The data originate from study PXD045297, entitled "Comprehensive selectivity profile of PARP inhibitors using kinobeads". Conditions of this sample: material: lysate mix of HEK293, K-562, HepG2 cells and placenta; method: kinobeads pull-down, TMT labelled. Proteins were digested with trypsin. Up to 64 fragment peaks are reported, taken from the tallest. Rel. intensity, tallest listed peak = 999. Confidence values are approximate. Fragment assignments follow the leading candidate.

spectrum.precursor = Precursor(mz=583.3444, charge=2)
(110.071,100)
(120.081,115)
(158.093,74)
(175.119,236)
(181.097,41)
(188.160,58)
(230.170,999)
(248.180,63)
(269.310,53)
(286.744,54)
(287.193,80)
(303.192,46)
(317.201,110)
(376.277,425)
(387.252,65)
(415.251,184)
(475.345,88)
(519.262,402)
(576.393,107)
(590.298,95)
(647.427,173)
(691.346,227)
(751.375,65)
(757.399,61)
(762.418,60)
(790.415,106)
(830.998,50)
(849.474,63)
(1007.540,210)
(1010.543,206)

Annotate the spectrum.
| m/z | ion |
|---|---|
| 230.170 | cleaved tag |
| 317.201 | b1 |
| 376.277 | y1 |
| 475.345 | y2 |
| 519.262 | b3 |
| 576.393 | y3 |
| 590.298 | b4 |
| 647.427 | y4 |
| 691.346 | b5 |
| 762.418 | a6 |
| 790.415 | b6 |

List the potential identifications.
{"[TMT6plex]-SSDATVK[TMT6plex]": 0.99}

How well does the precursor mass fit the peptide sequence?
A theoretical m/z of 583.3451 puts the error at -1.2 ppm.

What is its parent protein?
Interleukin enhancer-binding factor 2 (ILF2, Q12905), residues 168 to 174.

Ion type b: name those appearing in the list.
b1, b3, b4, b5 and b6.

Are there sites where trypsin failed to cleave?
Count: 0.